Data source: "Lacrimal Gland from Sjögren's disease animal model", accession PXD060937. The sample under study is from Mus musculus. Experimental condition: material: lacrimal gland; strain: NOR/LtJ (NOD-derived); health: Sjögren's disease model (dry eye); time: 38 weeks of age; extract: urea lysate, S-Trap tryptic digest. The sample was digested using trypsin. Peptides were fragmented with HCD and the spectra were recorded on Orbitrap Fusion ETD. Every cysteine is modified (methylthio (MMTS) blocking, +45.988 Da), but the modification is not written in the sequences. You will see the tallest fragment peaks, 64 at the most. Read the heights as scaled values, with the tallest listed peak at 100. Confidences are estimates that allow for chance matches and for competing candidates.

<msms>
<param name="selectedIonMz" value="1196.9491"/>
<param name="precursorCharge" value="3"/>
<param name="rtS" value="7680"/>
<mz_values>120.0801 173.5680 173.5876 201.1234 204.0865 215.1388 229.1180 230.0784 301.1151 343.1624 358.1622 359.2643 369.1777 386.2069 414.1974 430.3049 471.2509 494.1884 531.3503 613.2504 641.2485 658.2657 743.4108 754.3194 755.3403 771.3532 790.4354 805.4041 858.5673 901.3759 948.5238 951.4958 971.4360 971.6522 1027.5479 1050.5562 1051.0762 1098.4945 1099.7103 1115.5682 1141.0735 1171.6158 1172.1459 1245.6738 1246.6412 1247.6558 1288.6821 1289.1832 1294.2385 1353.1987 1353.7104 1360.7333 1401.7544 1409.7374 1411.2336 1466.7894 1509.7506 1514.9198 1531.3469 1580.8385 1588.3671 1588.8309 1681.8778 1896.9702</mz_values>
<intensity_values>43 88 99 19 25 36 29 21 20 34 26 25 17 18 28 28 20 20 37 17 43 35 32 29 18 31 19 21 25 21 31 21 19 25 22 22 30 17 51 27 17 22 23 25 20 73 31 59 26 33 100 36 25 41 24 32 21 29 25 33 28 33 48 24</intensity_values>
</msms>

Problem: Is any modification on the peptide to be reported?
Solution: None.

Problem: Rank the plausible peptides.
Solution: IDNADELLESFLEGFHDESTQVQLTLLTAIVK
Estimated confidence: high, 99%

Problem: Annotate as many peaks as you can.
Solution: 120.0801 [imm(F)] | 201.1234 [a2] | 229.1180 [b2] | 301.1151 [internal DNA] | 343.1624 [b3] | 358.1622 [internal DEL] | 359.2643 [y3] | 414.1974 [b4] | 430.3049 [y4] | 531.3503 [y5] | 641.2485 [b6-NH3] | 658.2657 [b6] | 754.3194 [b7-NH3] | 771.3532 [b7] | 858.5673 [y8] | 948.5238 [y17++] | 971.6522 [y9] | 1050.5562 [y19++] | 1099.7103 [y10] | 1171.6158 [y21++] | 1288.6821 [y23++] | 1289.1832 [y23++ isotope] | 1353.1987 [y24++] | 1353.7104 [y24++ isotope] | 1409.7374 [y25++] | 1514.9198 [y14]

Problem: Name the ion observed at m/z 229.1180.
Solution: Identity of m/z 229.1180: b2 - the first 2 residues (ID), charge 1+.

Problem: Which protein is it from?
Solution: AP-2 complex subunit beta (Ap2b1, Q9DBG3), residues 459 to 490.